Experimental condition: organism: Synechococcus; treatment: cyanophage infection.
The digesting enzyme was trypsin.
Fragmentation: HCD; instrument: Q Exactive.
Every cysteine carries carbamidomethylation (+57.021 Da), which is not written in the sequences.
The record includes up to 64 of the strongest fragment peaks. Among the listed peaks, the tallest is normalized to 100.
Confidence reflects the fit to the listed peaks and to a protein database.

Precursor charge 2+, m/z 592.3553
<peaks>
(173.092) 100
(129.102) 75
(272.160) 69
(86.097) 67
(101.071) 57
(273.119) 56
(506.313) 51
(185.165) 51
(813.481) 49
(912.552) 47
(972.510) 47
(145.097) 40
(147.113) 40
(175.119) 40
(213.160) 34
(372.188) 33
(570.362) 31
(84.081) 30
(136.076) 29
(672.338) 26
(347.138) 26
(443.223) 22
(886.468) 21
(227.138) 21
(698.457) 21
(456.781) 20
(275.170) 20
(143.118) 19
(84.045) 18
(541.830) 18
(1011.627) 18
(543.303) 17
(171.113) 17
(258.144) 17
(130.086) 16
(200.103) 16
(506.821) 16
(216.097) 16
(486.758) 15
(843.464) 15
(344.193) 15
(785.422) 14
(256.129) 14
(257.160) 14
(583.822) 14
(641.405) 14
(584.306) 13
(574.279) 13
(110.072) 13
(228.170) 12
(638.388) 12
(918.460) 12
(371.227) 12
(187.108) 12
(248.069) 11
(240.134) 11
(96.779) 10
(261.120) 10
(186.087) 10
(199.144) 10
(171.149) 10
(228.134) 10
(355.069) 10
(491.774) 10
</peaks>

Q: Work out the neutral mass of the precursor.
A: 1182.696 Da. Working: subtract the proton mass 1.00728 from the m/z, then multiply by 2.

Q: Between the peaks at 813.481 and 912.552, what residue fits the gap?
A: Delta = 99.071; match: valine (V) (residue mass 99.068).

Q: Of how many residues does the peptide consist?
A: Residue count: 11.

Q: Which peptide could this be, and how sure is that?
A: TAVVDKPVVQK
Certainty: secure, 99%
Next best: -

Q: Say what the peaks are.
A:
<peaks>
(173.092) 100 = b2+
(129.102) 75 = y1-H2O+
(272.160) 69 = b3+
(86.097) 67 = ?
(101.071) 57 = Q immonium
(273.119) 56 = ?
(506.313) 51 = y9++
(185.165) 51 = ?
(813.481) 49 = y7+
(912.552) 47 = y8+
(972.510) 47 = ?
(145.097) 40 = a2+
(147.113) 40 = y1+
(175.119) 40 = ?
(213.160) 34 = ?
(372.188) 33 = ?
(570.362) 31 = y5+
(84.081) 30 = K-NH3 immonium
(136.076) 29 = ?
(672.338) 26 = ?
(347.138) 26 = ?
(443.223) 22 = ?
(886.468) 21 = ?
(227.138) 21 = ?
(698.457) 21 = y6+
(456.781) 20 = y8++
(275.170) 20 = y2+
(143.118) 19 = ?
(84.045) 18 = Q-NH3 immonium
(541.830) 18 = y10++
(1011.627) 18 = y9+
(543.303) 17 = ?
(171.113) 17 = ?
(258.144) 17 = y2-NH3+
(130.086) 16 = y1-NH3+
(200.103) 16 = ?
(506.821) 16 = ?
(216.097) 16 = ?
(486.758) 15 = ?
(843.464) 15 = ?
(344.193) 15 = ?
(785.422) 14 = ?
(256.129) 14 = ?
(257.160) 14 = y2-H2O+
(583.822) 14 = ?
(641.405) 14 = ?
(584.306) 13 = ?
(574.279) 13 = ?
(110.072) 13 = ?
(228.170) 12 = ?
(638.388) 12 = ?
(918.460) 12 = ?
(371.227) 12 = b4+
(187.108) 12 = ?
(248.069) 11 = ?
(240.134) 11 = ?
(96.779) 10 = ?
(261.120) 10 = ?
(186.087) 10 = ?
(199.144) 10 = ?
(171.149) 10 = ?
(228.134) 10 = ?
(355.069) 10 = ?
(491.774) 10 = ?
</peaks>

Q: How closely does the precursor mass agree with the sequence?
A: Theory gives m/z 592.3559; the error is then -1.0 ppm.

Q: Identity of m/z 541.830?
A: At m/z 541.830: y10++, corresponding to the last 10 residues (AVVDKPVVQK), charge 2+.

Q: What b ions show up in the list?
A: b2, b3 and b4.